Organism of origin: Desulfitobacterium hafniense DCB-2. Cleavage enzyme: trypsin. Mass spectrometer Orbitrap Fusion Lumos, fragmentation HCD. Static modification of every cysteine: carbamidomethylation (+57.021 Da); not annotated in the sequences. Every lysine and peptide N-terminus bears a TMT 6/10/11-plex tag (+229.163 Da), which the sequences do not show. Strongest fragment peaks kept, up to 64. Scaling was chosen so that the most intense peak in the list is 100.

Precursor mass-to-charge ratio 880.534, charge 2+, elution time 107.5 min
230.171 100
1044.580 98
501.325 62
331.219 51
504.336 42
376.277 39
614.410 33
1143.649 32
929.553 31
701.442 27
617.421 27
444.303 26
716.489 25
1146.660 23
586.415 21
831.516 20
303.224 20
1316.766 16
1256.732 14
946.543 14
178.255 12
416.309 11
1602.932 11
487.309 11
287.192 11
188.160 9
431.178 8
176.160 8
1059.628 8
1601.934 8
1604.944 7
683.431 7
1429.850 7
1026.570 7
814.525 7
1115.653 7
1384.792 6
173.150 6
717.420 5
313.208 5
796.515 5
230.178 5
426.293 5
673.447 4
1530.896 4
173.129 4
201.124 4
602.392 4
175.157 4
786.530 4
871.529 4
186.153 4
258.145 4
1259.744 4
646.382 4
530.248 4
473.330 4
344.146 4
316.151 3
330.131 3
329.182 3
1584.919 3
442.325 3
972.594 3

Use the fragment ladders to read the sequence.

Given a precursor m/z of 880.534 and a charge of 2+, the neutral mass equals 1759.053 Da.

Start at 19.018 (water plus a proton) and follow the y series from the C-terminus:
y1 376.277: +357.259 = K(+229.16)
y2 504.336: +128.059 = Q
y3 617.421: +113.085 = L/I
y4 716.489: +99.068 = V
y5 831.516: +115.027 = D
y6 946.543: +115.027 = D
y7 1059.628: +113.085 = L/I
y8 1146.660: +87.032 = S
y9 1259.744: +113.084 = L/I
y10 1316.766: +57.022 = G
y11 1429.850: +113.084 = L/I
Difference between MH+ and the last y ion: 330.21 = T with the terminal +229.16

b fragments, read from the N-terminus, starting with one proton (1.007):
b1 331.219: +330.212 = T with the terminal +229.16
b2 444.303: +113.084 = L/I
b3 501.325: +57.022 = G
b4 614.410: +113.085 = L/I
b5 701.442: +87.032 = S
b6 814.525: +113.083 = L/I
b7 929.553: +115.028 = D
b8 1044.580: +115.027 = D
b9 1143.649: +99.069 = V
b10 1256.732: +113.083 = L/I
b11 1384.792: +128.060 = Q
Gap from the last b ion to MH+ - H2O: 357.26 = K(+229.16)

The peptide assignment is TLGISLDDVIQK, for which the calculated mass is 1759.050 Da. The mass differences alone cannot distinguish L from I.

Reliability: 0.99
Fragment assignments: 173.129 internal IS-CO, 201.124 internal IS, 230.171 tag ion, 258.145 internal GIS, 303.224 a1, 316.151 internal SLD, 330.131 internal DDV, 331.219 b1, 344.146 internal LDD, 376.277 y1, 416.309 a2, 426.293 b2-H2O, 431.178 internal SLDD, 444.303 b2, 473.330 a3, 487.309 y2-NH3, 501.325 b3, 504.336 y2, 586.415 a4, 614.410 b4, 617.421 y3, 673.447 a5, 683.431 b5-H2O, 701.442 b5, 716.489 y4, 786.530 a6, 796.515 b6-H2O, 814.525 b6, 831.516 y5, 871.529 prec-H2O++, 929.553 b7, 946.543 y6, 1026.570 b8-H2O, 1044.580 b8, 1059.628 y7, 1115.653 a9, 1143.649 b9, 1146.660 y8, 1256.732 b10, 1259.744 y9, 1316.766 y10, 1384.792 b11, 1429.850 y11